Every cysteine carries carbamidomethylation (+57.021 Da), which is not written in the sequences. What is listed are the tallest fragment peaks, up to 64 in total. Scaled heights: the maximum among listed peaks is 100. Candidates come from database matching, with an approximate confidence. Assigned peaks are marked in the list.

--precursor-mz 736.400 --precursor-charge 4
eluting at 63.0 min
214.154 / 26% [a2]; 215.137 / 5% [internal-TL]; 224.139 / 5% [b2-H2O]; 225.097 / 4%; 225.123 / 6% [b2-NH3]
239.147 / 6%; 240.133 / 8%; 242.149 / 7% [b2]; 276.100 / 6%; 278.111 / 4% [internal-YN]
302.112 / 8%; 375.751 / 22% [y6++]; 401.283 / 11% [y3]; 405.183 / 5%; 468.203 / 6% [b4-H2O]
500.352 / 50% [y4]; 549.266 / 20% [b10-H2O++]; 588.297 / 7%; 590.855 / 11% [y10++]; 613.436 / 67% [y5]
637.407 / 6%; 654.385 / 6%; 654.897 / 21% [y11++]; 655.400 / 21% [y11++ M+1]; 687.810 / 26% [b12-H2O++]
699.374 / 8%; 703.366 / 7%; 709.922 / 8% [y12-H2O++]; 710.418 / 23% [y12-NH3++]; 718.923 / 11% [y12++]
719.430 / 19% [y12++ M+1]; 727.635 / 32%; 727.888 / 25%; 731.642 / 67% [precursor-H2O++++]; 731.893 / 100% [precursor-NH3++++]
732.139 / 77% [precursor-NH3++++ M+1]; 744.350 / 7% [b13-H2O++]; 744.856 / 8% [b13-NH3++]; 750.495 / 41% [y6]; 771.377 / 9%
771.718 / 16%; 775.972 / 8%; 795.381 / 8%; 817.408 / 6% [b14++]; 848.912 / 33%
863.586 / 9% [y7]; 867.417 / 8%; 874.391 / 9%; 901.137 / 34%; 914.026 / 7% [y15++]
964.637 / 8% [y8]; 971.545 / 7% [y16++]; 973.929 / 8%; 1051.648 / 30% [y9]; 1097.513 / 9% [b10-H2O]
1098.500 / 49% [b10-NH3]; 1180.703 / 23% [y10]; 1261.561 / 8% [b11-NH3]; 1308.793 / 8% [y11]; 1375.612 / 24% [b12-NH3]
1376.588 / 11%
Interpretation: QLEDGRTLSDYNIQKESTLHLVLRL via the M+1 peak
Reliability: fairly confident
Elemental formula: C128H213N37O42
Bonds covered: 13 of 24
Observed mass: 2941.571 Da (M+1 peak)

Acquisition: The sample material stems from Homo sapiens. Sample conditions: material: urine; method: MStern blot, Q Exactive, 75 min gradient, DDA. Fragment ions were generated by HCD.